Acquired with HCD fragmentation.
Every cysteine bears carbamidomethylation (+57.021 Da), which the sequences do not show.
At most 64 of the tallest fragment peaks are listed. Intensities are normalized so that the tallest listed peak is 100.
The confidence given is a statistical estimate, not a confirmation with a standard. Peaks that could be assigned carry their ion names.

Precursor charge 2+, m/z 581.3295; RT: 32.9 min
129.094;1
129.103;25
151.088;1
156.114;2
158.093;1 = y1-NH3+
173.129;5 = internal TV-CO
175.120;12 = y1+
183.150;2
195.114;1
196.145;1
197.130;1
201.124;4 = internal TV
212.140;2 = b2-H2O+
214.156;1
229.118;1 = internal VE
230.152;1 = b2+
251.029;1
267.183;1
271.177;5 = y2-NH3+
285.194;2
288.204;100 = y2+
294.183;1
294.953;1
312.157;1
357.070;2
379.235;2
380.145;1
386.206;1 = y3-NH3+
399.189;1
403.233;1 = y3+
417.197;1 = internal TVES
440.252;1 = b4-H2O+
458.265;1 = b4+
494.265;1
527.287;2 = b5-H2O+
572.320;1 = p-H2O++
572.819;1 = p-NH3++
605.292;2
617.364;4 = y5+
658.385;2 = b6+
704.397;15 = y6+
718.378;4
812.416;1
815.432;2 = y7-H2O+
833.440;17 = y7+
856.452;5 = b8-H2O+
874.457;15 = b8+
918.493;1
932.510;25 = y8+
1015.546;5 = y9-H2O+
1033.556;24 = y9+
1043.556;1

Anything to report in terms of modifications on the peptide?
No.

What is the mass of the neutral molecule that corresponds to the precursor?
1160.644 Da, i.e. (m/z − 1.00728) × 2.

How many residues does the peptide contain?
Its length is 10 residues.

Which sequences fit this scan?
1. KTVESITDIR (confidence 99%)

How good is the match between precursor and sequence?
Computed m/z 581.3273, giving +3.7 ppm error.

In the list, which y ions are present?
y1, y2, y3, y5, y6, y7, y8 and y9.

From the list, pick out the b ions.
b2, b4, b6 and b8.